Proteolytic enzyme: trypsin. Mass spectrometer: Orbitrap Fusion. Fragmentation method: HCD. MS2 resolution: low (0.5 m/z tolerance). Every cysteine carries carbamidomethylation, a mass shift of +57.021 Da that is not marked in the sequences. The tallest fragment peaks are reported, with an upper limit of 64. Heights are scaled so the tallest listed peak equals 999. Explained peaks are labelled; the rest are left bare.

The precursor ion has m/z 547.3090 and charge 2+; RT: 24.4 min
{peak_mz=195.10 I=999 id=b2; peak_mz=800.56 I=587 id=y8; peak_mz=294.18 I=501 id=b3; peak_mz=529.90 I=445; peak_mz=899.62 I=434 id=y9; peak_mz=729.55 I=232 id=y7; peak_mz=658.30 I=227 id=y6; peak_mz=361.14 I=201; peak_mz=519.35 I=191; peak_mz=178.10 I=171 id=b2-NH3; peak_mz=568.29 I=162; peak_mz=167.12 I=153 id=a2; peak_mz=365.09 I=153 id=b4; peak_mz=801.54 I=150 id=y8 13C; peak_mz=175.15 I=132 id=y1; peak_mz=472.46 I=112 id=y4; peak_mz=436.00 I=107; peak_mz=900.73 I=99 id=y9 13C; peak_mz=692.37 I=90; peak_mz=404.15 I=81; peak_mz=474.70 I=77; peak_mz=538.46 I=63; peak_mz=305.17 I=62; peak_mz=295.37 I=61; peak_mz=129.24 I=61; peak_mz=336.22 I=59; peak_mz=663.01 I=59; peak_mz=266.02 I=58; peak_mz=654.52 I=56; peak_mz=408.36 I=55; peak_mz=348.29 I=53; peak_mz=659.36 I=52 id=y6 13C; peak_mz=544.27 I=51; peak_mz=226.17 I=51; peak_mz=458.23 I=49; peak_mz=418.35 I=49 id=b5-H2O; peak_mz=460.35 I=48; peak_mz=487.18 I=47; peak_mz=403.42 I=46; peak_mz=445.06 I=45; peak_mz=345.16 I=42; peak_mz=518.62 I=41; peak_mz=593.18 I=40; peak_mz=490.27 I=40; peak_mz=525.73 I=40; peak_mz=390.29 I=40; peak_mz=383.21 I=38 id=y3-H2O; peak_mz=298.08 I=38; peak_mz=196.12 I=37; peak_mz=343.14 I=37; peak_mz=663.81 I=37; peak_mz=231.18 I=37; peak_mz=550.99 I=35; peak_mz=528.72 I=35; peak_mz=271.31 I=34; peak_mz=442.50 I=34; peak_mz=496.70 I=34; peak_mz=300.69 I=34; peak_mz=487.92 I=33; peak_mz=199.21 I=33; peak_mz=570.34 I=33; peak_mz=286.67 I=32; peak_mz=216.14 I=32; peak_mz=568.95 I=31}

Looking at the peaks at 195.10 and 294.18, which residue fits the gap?
The gap comes to 99.08. The residue that fits is valine (V), residue mass 99.07.

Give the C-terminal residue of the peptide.
Arginine, written R.

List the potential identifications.
GHVAAGEALIR
P(correct): 0.99

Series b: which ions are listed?
b2, b3 and b4.

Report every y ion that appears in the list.
y1, y4, y6, y7, y8 and y9.